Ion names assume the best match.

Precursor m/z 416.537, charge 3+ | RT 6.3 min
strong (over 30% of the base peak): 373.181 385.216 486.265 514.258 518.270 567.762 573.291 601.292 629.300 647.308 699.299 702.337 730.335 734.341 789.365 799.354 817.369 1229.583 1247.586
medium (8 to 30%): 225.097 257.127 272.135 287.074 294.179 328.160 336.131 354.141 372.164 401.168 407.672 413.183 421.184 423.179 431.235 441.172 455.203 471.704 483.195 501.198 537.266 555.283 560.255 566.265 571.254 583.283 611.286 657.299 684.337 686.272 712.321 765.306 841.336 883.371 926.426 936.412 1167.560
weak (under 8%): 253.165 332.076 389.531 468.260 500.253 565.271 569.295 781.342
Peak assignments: {"y2": 294.18, "y3": 431.24, "y4": 518.27, "y5": 647.31, "y6": 734.34, "y9^2+": 567.76, "b3": 385.22, "b4": 514.26, "b5": 601.29, "b6": 730.34, "b7": 817.37, "y4-18": 500.25, "y5-18": 629.30, "b2-17": 253.17, "b5-18": 583.28, "b6-18": 712.32, "b7-18": 799.35, "b8-18": 936.41, "a4": 486.27, "a5": 573.29, "a6": 702.34, "a7": 789.37, "parent": 1247.59, "int SH": 225.10, "int RD": 272.14, "int ESH": 354.14, "int SHF": 372.16, "int SESH": 441.17}
Sequence: IRDESESHFK
Conf.: 99%
Chemical formula: C53H82N16O19; Share of listed intensity explained: 65%; Bond coverage: 7 of 9; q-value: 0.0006; Specificity: one end was not made by the enzyme

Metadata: The protease here was trypsin. The mass spectrometer was timsTOF Pro.